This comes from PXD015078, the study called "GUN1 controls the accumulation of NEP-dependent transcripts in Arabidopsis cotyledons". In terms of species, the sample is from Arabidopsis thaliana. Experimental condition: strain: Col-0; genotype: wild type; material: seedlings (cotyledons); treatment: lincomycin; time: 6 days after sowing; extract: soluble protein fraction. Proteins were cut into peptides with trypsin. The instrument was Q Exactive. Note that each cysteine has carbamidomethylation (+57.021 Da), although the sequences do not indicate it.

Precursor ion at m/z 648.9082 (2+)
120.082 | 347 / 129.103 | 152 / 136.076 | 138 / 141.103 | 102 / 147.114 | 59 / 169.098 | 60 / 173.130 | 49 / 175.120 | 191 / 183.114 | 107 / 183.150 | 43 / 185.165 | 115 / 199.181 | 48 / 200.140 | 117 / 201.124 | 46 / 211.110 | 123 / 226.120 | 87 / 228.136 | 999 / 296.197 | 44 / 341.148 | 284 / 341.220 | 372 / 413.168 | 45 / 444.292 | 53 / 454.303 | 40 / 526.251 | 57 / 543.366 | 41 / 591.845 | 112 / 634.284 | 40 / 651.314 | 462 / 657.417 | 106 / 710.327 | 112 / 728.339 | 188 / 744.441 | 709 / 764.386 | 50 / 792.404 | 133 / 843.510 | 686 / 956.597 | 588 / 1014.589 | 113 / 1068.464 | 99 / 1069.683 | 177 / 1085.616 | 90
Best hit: LNILVSNVGVIR - 99%
Modified residues: none
Precursor mass error: +7.2 ppm
Backbone bonds with an ion: 8 of 11
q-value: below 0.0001
Precursor neutral mass: 1295.802 Da
Stretches of unproven order: L1-N2, G9-I11
What each peak is: 175.120 y1 | 200.140 a2 | 211.110 b2-NH3 | 228.136 b2 | 341.220 b3 | 444.292 y4 | 454.303 b4 | 543.366 y5 | 657.417 y6 | 744.441 y7 | 843.510 y8 | 956.597 y9 | 1069.683 y10